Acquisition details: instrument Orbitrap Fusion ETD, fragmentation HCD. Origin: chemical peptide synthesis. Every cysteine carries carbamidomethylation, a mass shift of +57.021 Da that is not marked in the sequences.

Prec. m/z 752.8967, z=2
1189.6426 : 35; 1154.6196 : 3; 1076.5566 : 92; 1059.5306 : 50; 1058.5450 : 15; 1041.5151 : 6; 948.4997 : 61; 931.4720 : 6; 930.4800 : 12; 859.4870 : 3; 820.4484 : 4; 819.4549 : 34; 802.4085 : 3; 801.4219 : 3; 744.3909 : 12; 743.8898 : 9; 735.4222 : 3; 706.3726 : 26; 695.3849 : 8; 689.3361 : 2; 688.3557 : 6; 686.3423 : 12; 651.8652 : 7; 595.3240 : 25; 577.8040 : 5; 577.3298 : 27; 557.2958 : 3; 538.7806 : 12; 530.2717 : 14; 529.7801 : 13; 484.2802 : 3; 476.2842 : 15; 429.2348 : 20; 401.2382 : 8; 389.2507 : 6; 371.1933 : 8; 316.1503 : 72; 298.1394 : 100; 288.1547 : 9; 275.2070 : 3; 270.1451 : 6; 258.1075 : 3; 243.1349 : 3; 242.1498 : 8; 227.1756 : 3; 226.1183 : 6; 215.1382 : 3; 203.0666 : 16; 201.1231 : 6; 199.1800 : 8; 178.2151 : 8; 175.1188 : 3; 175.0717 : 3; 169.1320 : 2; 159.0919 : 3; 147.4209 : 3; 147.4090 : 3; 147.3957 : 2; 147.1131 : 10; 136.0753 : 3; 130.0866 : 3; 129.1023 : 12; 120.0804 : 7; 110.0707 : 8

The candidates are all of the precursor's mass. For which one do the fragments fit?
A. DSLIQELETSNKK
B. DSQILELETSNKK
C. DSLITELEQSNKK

Best fit: A
Matched b and y ions per candidate: 19 for A, 13 for B and 14 for C.

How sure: 99%
Fragment assignments: 147.11 y1, 275.21 y2, 389.25 y3, 476.28 y4, 577.33 y5, 706.37 y6, 819.45 y7, 948.50 y8, 1076.56 y9, 538.78 y9++, 1189.64 y10, 595.32 y10++, 651.87 y11++, 695.38 y12++, 203.07 b2, 316.15 b3, 429.23 b4, 557.30 b5, 686.34 b6, 129.10 y1-H2O, 130.09 y1-NH3, 688.36 y6-H2O, 930.48 y8-H2O, 931.47 y8-NH3, 1058.55 y9-H2O, 1059.53 y9-NH3, 529.78 y9-H2O++, 530.27 y9-NH3++, 298.14 b3-H2O, 175.07 a2, 288.15 a3, 401.24 a4, 743.89 prec-H2O++, 744.39 prec-NH3++, 199.18 int LI-CO, 201.12 int SL, 215.14 int EL-CO, 227.18 int LI, 242.15 int IQ, 243.13 int EL, 258.11 int QE, 371.19 int IQE, 484.28 int LIQE, 820.45 y7 13C